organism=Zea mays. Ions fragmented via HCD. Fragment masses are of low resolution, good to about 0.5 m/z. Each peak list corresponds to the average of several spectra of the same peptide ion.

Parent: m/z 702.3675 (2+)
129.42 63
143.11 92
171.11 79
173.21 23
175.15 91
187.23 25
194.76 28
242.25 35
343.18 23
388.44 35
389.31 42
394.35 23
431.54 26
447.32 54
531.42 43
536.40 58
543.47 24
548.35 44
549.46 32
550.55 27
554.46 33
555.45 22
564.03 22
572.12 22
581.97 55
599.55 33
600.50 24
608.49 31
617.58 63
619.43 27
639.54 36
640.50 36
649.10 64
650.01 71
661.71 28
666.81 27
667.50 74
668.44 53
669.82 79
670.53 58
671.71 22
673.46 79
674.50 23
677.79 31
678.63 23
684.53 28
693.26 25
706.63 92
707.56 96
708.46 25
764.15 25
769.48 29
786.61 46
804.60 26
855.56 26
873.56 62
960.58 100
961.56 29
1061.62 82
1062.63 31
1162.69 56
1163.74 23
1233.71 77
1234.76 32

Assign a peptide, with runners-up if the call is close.
AVATTSSLHFVDR
Conf.: high, 99%
Alternatives: none

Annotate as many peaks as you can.
143.11 -> a2, 171.11 -> b2, 175.15 -> y1, 242.25 -> b3, 343.18 -> b4, 389.31 -> y3, 531.42 -> b6, 536.40 -> y4, 581.97 -> y10 2+, 617.58 -> y11 2+, 666.81 -> y12 2+, 673.46 -> y5, 674.50 -> y5 isotope, 693.26 -> parent-H2O 2+, 769.48 -> y6-NH3, 786.61 -> y6, 855.56 -> y7-H2O, 873.56 -> y7, 960.58 -> y8, 961.56 -> y8 isotope, 1061.62 -> y9, 1062.63 -> y9 isotope, 1162.69 -> y10, 1163.74 -> y10 isotope, 1233.71 -> y11, 1234.76 -> y11 isotope

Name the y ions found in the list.
y1, y3, y4, y5, y6, y7, y8, y9, y10, y11 and y12.

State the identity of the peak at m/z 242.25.
The m/z 242.25 peak is b3, meaning the first 3 residues (AVA), charge 1+.

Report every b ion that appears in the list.
b2, b3, b4 and b6.

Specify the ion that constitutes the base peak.
m/z: 960.58 | Ion: y8 | Description: the last 8 residues (SSLHFVDR), charge 1+